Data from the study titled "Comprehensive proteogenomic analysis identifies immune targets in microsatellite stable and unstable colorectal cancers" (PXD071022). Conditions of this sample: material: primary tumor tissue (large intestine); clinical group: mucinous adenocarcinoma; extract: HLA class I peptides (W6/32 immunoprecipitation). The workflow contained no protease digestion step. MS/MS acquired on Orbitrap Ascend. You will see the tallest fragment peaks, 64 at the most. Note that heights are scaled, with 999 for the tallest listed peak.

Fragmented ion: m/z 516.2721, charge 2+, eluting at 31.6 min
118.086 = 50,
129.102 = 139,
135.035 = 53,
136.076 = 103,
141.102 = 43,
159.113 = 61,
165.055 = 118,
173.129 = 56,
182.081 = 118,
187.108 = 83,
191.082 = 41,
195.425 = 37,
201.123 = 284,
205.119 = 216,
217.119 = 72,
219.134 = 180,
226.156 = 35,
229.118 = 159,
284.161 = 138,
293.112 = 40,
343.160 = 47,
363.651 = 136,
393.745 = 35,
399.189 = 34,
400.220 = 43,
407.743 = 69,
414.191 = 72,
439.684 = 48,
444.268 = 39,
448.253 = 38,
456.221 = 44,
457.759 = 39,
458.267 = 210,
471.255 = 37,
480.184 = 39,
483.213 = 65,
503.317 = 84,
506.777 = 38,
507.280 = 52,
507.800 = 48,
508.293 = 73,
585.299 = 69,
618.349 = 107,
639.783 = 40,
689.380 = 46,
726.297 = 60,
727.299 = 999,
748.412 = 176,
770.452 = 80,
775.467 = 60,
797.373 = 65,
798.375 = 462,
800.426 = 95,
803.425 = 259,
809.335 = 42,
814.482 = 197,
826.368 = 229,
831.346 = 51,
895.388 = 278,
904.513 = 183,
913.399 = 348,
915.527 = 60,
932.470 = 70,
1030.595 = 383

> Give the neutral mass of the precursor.
First m/z − 1.00728, then × 2: 1030.530 Da.

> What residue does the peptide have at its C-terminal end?
Valine, written V.

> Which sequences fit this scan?
VENADGKVTV (99%)

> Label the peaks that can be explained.
* 118.086 = y1
* 219.134 = y2
* 503.317 = y5
* 618.349 = y6
* 689.380 = y7
* 803.425 = y8
* 932.470 = y9
* 229.118 = b2
* 343.160 = b3
* 414.191 = b4
* 201.123 = a2

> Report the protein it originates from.
BCL-6 corepressor (BCOR, Q6W2J9), residues 1385 to 1394.

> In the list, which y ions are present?
y1, y2, y5, y6, y7, y8 and y9.